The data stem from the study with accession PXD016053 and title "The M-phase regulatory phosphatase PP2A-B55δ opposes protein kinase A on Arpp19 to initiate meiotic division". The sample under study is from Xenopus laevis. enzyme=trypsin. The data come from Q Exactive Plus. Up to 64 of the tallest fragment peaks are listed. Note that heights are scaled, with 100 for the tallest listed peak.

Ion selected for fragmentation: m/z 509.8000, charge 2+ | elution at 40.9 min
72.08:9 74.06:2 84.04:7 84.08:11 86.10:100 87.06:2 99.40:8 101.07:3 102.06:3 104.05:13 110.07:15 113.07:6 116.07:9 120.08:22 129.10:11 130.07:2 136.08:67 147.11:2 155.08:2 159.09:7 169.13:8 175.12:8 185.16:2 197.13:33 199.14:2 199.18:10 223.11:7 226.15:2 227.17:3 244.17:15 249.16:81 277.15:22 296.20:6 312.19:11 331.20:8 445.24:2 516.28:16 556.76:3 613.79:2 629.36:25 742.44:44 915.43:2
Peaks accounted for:
  84.08 imm. K-NH3
  86.10 imm. L/I
  87.06 imm. N
  129.10 y1-H2O
  136.08 imm. Y
  147.11 y1
  199.18 int(II-CO)
  226.15 y2-H2O
  227.17 int(II)
  244.17 y2
  249.16 a2
  277.15 b2
  331.20 y3
  445.24 y4
  516.28 y5
  629.36 y6
  742.44 y7
Putative IDs: {"YIILANSPK": "99%"}
Precursor mass error: -0.4 ppm | Matched intensity: 69% | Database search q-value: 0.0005